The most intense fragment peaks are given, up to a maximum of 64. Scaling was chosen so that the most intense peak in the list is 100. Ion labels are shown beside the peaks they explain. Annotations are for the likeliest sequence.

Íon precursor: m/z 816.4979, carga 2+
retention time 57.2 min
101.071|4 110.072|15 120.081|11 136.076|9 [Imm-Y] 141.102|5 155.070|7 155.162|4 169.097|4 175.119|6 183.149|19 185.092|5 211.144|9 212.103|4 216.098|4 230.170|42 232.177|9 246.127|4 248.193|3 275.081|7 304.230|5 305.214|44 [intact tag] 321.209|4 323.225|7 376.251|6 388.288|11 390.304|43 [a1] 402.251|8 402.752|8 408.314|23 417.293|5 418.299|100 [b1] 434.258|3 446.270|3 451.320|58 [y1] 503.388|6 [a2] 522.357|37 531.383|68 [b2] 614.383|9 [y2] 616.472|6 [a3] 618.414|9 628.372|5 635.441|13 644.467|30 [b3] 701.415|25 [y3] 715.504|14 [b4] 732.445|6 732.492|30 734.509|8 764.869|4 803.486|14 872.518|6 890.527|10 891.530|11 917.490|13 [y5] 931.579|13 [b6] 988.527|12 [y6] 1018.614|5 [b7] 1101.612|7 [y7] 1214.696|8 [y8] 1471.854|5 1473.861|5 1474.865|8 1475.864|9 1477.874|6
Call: (tmtpro)-ILLATDSYK(tmtpro)
Posterior probability: 0.99
PTMs: a TMTpro tag on the N-terminus and a TMTpro tag on K9
Elemental formula: C63[13C]14H128N12[15N]4O21
Calculated mass: 1630.9791 Da
Intensity explained: 52%
Cleavages seen: 7 of 8
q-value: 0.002
Taxon: Homo sapiens
Measured neutral mass: 1630.981 Da
Residues whose order the peaks leave open: T5-D6

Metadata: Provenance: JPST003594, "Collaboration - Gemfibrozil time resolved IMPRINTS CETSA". Sample: Homo sapiens. Conditions of this sample: strain: PC3; fraction: 18. The protein sample was treated with trypsin for digestion. These are HCD spectra acquired on Q Exactive.